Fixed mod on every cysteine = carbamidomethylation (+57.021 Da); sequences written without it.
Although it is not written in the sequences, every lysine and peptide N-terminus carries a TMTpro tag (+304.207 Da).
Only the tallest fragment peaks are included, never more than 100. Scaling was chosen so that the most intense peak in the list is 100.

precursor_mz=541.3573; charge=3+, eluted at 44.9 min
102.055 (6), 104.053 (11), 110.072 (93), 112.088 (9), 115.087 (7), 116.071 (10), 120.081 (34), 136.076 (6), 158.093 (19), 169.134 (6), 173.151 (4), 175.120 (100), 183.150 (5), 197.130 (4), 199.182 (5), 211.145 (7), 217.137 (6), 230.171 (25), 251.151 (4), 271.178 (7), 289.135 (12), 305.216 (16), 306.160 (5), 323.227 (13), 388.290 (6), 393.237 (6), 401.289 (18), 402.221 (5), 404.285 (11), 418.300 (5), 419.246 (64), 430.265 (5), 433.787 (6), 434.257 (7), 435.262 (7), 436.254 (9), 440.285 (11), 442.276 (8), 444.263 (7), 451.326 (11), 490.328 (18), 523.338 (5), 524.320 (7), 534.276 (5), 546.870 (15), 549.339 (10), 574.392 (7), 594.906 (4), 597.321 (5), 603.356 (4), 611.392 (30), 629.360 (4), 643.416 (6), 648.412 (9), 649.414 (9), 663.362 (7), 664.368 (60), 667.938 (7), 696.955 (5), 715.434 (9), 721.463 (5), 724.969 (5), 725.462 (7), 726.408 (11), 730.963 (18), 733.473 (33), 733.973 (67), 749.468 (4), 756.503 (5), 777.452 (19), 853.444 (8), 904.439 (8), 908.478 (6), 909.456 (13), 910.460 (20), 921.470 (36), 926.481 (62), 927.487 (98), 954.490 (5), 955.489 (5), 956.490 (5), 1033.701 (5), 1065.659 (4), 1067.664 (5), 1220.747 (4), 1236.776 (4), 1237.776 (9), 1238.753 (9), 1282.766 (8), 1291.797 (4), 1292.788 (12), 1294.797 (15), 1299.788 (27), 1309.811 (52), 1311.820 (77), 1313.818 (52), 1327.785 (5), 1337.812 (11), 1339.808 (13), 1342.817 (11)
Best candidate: EKLLELIR (confidence 98%)
Modified residues: only the fixed ones
Calculated monoisotopic mass: 1621.0424 Da
Bond coverage: 7 of 7
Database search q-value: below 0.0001
Measured neutral mass: 1621.050 Da
Residues whose order the peaks leave open: none
Assignments: 102.055: immonium E | 112.088: immonium R-NH3 | 158.093: y1-NH3 | 175.120: y1 | 271.178: y2-NH3 | 305.216: intact tag | 401.289: y3 | 433.787: b2^2+ | 434.257: b1 | 490.328: b3^2+ | 546.870: b4^2+ | 594.906: y7^2+ | 611.392: b5^2+ | 643.416: y5 | 667.938: b6^2+ | 756.503: y6

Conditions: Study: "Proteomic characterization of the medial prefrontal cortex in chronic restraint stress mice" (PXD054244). organism=Mus musculus. Conditions of this sample: material: medial prefrontal cortex. The digest was prepared with trypsin. Measurements were performed with Orbitrap Fusion Lumos as the instrument.